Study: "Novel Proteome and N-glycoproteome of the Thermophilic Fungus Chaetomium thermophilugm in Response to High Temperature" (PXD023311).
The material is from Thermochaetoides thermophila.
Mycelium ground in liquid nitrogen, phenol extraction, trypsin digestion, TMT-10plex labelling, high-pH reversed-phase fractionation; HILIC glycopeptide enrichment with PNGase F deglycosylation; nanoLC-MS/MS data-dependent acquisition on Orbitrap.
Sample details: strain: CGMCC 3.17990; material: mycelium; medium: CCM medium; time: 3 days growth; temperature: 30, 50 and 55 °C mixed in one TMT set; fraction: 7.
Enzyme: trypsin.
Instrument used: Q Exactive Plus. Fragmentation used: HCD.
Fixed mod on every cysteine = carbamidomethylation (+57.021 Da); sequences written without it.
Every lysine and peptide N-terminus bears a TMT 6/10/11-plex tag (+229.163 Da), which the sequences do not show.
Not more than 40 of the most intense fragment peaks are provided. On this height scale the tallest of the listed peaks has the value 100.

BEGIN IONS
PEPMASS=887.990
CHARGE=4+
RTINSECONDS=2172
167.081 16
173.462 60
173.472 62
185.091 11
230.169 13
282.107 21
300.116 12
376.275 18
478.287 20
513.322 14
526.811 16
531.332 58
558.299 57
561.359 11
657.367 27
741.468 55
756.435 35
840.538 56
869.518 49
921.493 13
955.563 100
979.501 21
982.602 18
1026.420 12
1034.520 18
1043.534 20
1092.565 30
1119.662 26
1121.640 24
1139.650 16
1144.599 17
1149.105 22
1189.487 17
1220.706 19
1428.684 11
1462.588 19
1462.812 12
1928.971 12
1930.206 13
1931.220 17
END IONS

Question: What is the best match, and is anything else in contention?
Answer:
1. SLTPIVDPSLLVQDSEYLETHLIVVPTNAR	99%

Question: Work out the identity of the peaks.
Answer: 955.563 = b7, 531.332 = b3, 558.299 = y5, 840.538 = b6, 741.468 = b5, 869.518 = y8, 756.435 = y7, 1092.565 = y19++, 657.367 = y6, 1119.662 = y10, 1121.640 = b9-H2O, 1149.105 = y20++, 282.107 = internal DPS-H2O, 1220.706 = y11, 982.602 = y9, 1034.520 = y18-NH3++, 1139.650 = b9, 167.081 = internal PS-H2O, 513.322 = b3-H2O, 921.493 = y16++, 230.169 = tag ion, 300.116 = internal DPS, 185.091 = internal PS

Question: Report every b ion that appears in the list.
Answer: b3, b5, b6, b7 and b9.